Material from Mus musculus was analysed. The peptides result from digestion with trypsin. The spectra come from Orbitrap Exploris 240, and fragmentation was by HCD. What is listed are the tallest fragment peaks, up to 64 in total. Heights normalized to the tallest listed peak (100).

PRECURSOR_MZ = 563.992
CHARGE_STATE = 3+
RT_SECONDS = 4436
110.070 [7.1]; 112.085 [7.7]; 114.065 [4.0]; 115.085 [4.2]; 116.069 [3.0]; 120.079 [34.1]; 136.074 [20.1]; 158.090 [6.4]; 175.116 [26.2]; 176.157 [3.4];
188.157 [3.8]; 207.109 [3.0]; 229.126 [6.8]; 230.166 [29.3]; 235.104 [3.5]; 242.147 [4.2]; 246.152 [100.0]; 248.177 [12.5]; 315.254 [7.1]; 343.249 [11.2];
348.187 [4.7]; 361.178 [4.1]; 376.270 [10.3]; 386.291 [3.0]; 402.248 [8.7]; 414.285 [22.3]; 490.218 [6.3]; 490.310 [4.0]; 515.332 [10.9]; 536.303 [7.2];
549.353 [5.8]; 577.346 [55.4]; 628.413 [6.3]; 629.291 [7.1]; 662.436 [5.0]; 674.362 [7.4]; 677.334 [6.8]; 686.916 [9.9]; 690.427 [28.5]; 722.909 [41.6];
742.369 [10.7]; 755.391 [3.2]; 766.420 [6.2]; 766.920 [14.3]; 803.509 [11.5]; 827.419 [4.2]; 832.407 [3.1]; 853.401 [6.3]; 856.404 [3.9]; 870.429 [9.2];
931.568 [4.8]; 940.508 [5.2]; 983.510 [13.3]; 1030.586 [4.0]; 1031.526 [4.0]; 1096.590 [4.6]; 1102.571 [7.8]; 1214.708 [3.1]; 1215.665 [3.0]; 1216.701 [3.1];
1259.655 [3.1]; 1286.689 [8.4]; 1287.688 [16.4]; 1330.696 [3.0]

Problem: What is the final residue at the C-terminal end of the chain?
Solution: Arginine (R)

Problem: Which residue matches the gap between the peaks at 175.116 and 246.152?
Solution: The gap equals 71.036 and corresponds to alanine (A), which has a residue mass of 71.037.

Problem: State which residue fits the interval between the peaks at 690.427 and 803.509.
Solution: It works out to 113.082, which fits leucine or isoleucine (L/I) (residue mass 113.084).

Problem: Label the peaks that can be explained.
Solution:
immonium R-NH3 112.085
immonium Y 136.074
y1-NH3+ 158.090
y1+ 175.116
internal AY-CO 207.109
y2-NH3+ 229.126
cleaved tag 230.166
internal AY 235.104
internal LQ 242.147
y2+ 246.152
a1+ 315.254
b1+ 343.249
internal AYI 348.187
y3+ 361.178
a2+ 386.291
b2+ 414.285
y4+ 490.218
a3+ 549.353
b3+ 577.346
y5-NH3+ 629.291
a4+ 662.436
y11++ 674.362
b4+ 690.427
b10++ 722.909
y6-NH3+ 742.369
b5+ 803.509
y7-NH3+ 870.429
b6+ 931.568
y8-NH3+ 983.510
y9-NH3+ 1096.590
y10-NH3+ 1259.655
y11-NH3+ 1330.696

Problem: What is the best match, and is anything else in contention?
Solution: (tmt)-LAYILQIREDAR (near certain, 99%)

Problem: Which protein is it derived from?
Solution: Cadherin-6 (Cdh6, P97326), residues 386 to 397.